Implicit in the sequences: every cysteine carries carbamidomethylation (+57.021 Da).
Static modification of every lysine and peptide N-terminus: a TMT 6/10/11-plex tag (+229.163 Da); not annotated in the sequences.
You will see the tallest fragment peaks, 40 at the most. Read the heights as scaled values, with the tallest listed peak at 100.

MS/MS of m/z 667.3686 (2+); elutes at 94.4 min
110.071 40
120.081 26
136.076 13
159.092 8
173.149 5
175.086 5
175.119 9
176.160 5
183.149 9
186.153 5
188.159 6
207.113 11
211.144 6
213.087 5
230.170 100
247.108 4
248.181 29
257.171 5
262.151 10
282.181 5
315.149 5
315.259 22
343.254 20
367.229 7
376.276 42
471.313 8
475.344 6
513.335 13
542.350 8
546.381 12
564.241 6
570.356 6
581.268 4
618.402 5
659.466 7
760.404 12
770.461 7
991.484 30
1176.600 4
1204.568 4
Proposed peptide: IPLAEW(kyn)ESR
Match probability: 90%
Other possibilities: -
Modified residues: oxidation to kynurenine on W6
Chemical formula: C57[13C]4H97N14[15N]O18
Precursor mass error: -1.1 ppm
Backbone bonds with an ion: 4 of 8
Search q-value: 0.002
Species: Mus musculus
Neutral mass: 1332.723 Da
Order not fixed by the main ion series: P2-E5, W6-E7
Annotated peaks: 159.092 imm(W), 175.119 y1, 230.170 whole tag, 262.151 y2, 282.181 PLA internal, 315.259 a1, 343.254 b1, 564.241 y4-NH3, 581.268 y4, 991.484 y8

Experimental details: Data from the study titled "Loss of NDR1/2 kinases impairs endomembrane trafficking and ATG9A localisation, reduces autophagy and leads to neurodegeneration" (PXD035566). In terms of species, the sample is from Mus musculus. The study asks how loss of the kinases NDR1 and NDR2 in neurons affects brain proteostasis, endocytosis and autophagy. Hippocampi from five neuron-specific Ndr1/2 double knockout mice and five control littermates at postnatal day 20 were TMT 10-plex labelled and analysed for total proteome and phosphoproteome. Only two runs are deposited: one high-pH fraction of the total proteome acquired with two fragmentation methods. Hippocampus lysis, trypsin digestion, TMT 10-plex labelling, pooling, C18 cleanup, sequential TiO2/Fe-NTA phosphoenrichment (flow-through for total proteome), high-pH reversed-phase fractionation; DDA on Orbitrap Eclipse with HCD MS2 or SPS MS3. The sample: strain: C57BL/6J background; material: hippocampus; time: postnatal day 20; extract: total proteome (phospho-enrichment flow-through), high-pH reversed-phase fraction; tmt mix: 5 control and 5 Ndr1/2 double knockout hippocampi; fraction: high-pH fraction 4. The proteins were cleaved with trypsin. Run on Orbitrap Eclipse, fragmented with HCD.